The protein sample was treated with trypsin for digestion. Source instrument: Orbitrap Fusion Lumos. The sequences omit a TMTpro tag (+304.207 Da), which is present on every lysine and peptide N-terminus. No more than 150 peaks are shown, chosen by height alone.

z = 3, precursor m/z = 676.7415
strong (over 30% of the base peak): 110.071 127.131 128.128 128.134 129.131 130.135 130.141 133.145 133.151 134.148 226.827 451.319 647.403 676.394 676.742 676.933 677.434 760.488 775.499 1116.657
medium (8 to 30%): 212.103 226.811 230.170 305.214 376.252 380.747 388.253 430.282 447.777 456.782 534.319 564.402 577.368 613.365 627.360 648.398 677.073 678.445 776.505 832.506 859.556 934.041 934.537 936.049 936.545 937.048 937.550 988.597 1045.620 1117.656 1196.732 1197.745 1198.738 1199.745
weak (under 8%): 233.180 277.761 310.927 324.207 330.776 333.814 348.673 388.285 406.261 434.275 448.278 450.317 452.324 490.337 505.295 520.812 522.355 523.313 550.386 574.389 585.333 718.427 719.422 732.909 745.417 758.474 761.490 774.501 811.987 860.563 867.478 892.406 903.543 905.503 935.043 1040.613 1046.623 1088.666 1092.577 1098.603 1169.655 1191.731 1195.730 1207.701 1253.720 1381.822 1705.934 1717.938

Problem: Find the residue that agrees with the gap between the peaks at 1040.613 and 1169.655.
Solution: The spacing comes out at 129.042. That corresponds to glutamate (E), residue mass 129.043.

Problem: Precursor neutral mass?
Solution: In daltons, 2027.203, from (m/z − 1.00728) × 3.

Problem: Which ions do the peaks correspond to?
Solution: 451.319 is y1; 564.402 is y2; 775.499 is y4; 388.253 is y4(2+); 456.782 is y5(2+); 1040.613 is y7; 520.812 is y7(2+); 1169.655 is y8; 585.333 is y8(2+); 1381.822 is y10; 811.987 is y12(2+); 406.261 is b1; 534.319 is b2; 647.403 is b3; 760.488 is b4; 859.556 is b5; 988.597 is b6; 1045.620 is b7; 1116.657 is b8; 1253.720 is b9; 627.360 is b9(2+); 732.909 is b11(2+); 758.474 is y4-17; 1088.666 is a8; 676.742 is p(3+); 212.103 is internal PN; 110.071 is imm. H; 305.214 is cleaved tag; 127.131 is reporter; 128.128 is reporter; 128.134 is reporter; 129.131 is reporter; 130.135 is reporter; 130.141 is reporter; 133.145 is reporter; 133.151 is reporter; 134.148 is reporter; 452.324 is y1+i; 677.073 is p(3+)+i; 761.490 is b4+i; 776.505 is y4+i; 860.563 is b5+i; 1046.623 is b7+i; 1117.656 is b8+i

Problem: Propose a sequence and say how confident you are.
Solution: TQLLVEGAHPNLK (prob. 99%)

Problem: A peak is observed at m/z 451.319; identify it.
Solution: m/z 451.319 is y1: the last residue (K), charge 1+.

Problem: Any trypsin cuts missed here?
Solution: No, none.